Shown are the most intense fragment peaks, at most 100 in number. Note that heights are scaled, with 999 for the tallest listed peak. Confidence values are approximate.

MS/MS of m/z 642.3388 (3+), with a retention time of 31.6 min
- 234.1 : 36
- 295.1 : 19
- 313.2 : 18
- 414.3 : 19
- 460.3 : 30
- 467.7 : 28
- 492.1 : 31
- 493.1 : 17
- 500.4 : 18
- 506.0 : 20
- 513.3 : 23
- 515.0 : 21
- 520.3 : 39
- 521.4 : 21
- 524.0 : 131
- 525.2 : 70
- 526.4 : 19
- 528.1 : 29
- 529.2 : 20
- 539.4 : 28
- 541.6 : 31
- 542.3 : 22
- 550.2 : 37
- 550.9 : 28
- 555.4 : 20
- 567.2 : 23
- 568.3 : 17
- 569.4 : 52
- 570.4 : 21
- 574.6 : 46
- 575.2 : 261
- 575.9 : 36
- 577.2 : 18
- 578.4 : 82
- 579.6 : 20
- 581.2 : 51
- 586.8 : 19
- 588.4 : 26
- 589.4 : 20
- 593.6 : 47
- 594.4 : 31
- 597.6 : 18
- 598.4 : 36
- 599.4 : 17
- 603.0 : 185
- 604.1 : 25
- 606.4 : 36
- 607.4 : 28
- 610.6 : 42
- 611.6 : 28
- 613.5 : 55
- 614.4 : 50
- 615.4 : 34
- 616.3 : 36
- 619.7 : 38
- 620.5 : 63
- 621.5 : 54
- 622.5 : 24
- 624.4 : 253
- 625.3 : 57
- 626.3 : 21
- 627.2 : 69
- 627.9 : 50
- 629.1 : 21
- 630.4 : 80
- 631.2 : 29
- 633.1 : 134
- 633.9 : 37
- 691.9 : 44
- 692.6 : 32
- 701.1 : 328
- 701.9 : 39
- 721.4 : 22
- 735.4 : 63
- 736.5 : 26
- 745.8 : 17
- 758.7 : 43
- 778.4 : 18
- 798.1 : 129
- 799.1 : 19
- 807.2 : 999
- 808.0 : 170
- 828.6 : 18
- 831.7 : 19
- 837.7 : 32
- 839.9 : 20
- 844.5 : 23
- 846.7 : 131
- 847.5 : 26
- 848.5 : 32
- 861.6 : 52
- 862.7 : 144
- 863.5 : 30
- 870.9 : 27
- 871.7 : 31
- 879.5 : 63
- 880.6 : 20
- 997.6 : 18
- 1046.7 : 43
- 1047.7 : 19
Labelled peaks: y2 234.1 | y4 460.3 | y5 588.4 | y6 735.4 | y7 848.5 | y9 1046.7 | y9²⁺ 524.0 | y11²⁺ 603.0 | y13²⁺ 701.1 | y15²⁺ 807.2 | b7 721.4 | b9 879.5 | b16²⁺ 846.7 | y15-H2O²⁺ 798.1 | y16-H2O³⁺ 575.2 | y6 iso1 736.5 | b9 iso1 880.6 | y9 iso1 1047.7
Hits:
1. SPQPDPVGTPTIFKPQ[Deamidated]SK: 95%
PTMs: deamidation on Q16 | Molecular formula: C87H137N21O28 | Precursor error: +0.2 ppm | Explained intensity: 44% | Bonds covered: 9 of 17 | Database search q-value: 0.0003 | Protein's organism: Homo sapiens | Observed mass: 1923.995 Da | Order not shown by the fragments: S1-Q3, P4-D5, P6-V7, G8-T9, P10-T11, P15-Q16, S17-K18

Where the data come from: The origin of the sample is Homo sapiens. The study maps proteins bound to the long non-coding RNA TUG1 in HEK293T cells by CRISPR-guided proximity biotinylation (CARPID) followed by quantitative mass spectrometry, under normal conditions and after camptothecin treatment. MALAT1-targeted CARPID serves as a specificity comparison. Experimental condition: strain: HEK293T; material: cells; treatment: bait: MALAT1-targeting guide RNA; method: CARPID proximity labelling, LC-MS/MS. Proteolysis was carried out with trypsin. Fragment masses are of low resolution, good to about 0.5 m/z.